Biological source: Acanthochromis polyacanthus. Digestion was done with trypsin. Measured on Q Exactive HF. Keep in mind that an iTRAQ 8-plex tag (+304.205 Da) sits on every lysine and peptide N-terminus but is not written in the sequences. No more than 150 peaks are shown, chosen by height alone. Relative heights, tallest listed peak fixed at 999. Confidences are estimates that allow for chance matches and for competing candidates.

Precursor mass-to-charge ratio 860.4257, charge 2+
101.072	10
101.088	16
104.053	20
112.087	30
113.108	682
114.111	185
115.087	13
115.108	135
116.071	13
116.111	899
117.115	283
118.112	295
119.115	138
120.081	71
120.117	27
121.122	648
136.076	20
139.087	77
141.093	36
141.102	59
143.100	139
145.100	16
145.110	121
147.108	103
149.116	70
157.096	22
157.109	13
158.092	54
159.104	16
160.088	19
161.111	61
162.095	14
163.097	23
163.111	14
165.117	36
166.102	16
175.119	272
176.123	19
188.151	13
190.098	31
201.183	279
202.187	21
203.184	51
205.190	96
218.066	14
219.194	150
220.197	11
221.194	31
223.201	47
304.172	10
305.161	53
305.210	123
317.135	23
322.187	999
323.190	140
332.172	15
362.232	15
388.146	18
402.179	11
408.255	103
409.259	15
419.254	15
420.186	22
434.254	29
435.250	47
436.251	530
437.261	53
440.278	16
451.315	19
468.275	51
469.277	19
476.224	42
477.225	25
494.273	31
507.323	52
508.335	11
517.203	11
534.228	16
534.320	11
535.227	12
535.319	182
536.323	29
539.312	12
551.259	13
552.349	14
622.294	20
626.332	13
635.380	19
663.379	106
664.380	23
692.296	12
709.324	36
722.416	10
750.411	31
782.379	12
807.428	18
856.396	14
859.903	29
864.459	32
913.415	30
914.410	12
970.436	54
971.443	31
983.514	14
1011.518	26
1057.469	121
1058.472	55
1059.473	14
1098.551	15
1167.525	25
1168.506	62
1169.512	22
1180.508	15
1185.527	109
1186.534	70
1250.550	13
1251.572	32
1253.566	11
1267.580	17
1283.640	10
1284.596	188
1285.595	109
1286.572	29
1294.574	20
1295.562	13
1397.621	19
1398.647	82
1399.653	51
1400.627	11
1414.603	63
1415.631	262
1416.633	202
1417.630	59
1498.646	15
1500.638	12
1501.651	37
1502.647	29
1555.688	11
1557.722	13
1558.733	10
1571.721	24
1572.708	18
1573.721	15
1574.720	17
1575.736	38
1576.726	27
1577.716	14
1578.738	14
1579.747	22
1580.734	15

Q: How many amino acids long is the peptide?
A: Residues: 13.

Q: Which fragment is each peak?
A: y1 at 175.119, y2 at 322.187, y4 at 551.259, y5 at 622.294, y6 at 709.324, y7 at 856.396, y8 at 913.415, y9 at 970.436, y10 at 1057.469, y11 at 1185.527, y12 at 1284.596, b1 at 436.251, b2 at 535.319, b3 at 663.379, b4 at 750.411, b5 at 807.428, b6 at 864.459, b7 at 1011.518, b8 at 1098.551, b10 at 1283.640, b11 at 1398.647, y1-H2O at 157.109, y1-NH3 at 158.092, y2-NH3 at 305.161, y3-NH3 at 420.186, y4-NH3 at 534.228, y6-NH3 at 692.296, y11-H2O at 1167.525, y11-NH3 at 1168.506, y12-NH3 at 1267.580, a1 at 408.255, a2 at 507.323, a3 at 635.380, a4 at 722.416, int SAND at 388.146, immonium Q at 101.072, immonium M at 104.053, immonium R-NH3 at 112.087, cleaved tag at 305.210, tag reporter at 113.108, tag reporter at 114.111, tag reporter at 115.108, tag reporter at 116.111, tag reporter at 117.115, tag reporter at 118.112, tag reporter at 119.115, tag reporter at 120.117, tag reporter at 121.122, y1 isotope at 176.123, y2 isotope at 323.190, a1 isotope at 409.259, b2 isotope at 536.323, b3 isotope at 664.380, y9 isotope at 971.443, y10 isotope at 1058.472, y10 2nd isotope at 1059.473, y11-NH3 isotope at 1169.512, y11 isotope at 1186.534, y12 isotope at 1285.595, b11 isotope at 1399.653

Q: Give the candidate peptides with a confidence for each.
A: MVQSGGFSANDFR
Confidence: confident, 99%
Also possible: none in contention

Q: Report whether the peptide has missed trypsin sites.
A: Count: 0.

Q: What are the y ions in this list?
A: y1, y2, y4, y5, y6, y7, y8, y9, y10, y11 and y12.